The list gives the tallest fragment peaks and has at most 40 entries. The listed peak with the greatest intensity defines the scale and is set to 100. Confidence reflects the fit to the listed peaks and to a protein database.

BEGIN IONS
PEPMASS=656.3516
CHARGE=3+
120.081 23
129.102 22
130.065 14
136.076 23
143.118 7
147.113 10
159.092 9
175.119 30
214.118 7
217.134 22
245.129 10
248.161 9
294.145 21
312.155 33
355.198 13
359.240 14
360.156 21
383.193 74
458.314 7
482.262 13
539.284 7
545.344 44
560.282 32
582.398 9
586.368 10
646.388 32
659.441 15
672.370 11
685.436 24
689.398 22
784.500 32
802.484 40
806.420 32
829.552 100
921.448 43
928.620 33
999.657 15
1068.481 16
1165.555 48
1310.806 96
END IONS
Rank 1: KLFVSNLPFDC[+57.0215]TSVALR 99%
Calculated monoisotopic mass: 1966.0346 Da; Intensity explained: 30%; Cleavages seen: 8 of 16; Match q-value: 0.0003; Protein: RNA-binding protein, putative (Tb09.211.4540, Q38D54); Location: 226-242; Organism: Trypanosoma brucei; Measured neutral mass: 1966.033 Da; Residues whose order the peaks leave open: K1-N6, P8-F9, S13-V14, A15-L16
Annotation: y5+ (545.34), y8+ (921.45), b7+ (802.48), y7+ (806.42), y6+ (646.39), y1+ (175.12), immonium F (120.08), b6+ (689.40), int. PFD (360.16), y3+ (359.24), b6-NH3+ (672.37)

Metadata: The sample material stems from Trypanosoma brucei. Recorded for this sample: material: cells; time: bloodstream form. The digestion used trypsin. MS instrument: Q Exactive. Peaks come from MaxQuant's processed lists, in which most multiply charged fragments are given as 1+.